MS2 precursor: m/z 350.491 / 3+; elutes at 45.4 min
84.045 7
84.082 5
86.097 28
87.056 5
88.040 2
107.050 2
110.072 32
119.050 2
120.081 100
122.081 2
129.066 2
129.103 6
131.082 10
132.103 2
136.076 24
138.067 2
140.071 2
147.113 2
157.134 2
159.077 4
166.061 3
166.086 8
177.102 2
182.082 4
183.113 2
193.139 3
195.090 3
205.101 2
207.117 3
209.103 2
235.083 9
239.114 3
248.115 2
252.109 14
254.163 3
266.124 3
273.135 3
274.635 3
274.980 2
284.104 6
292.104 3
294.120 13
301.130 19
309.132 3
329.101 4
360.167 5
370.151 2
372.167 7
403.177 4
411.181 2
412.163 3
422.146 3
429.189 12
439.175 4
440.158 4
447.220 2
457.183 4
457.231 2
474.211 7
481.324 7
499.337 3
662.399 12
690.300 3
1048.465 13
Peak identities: 166.086 y1 +F | 360.167 y3 +HG | 474.211 y4 +N | 301.130 b2 +YH | 372.167 b3 +A | 429.189 b4 +G | 690.300 b6 +FN | 457.183 y4-NH3 | 411.181 b4-H2O | 273.135 a2 | 129.066 int(AG) | 195.090 int(HG) | 209.103 int(HA) | 252.109 int(NH) | 266.124 int(HAG) | 309.132 int(NHG) | 87.056 immonium N | 110.072 immonium H | 120.081 immonium F | 136.076 immonium Y
Top hit: YHAGFNHGF
Reliability: 99%
Calculated monoisotopic mass: 1048.4515 Da
Matched intensity: 56%
Bond coverage: 6 of 8
Measured neutral mass: 1048.451 Da

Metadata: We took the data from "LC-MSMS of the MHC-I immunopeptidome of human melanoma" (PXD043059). The sample was taken from Homo sapiens. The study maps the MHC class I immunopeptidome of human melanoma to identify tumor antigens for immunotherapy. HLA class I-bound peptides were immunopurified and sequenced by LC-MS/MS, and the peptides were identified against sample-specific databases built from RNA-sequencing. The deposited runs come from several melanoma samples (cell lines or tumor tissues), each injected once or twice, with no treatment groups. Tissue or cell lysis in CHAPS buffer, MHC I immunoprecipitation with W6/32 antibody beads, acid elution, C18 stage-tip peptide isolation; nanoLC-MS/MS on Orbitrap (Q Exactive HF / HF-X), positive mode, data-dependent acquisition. Sample details: extract: MHC class I immunoprecipitated peptides. Keep in mind that nobody digested this sample with a protease before measuring it.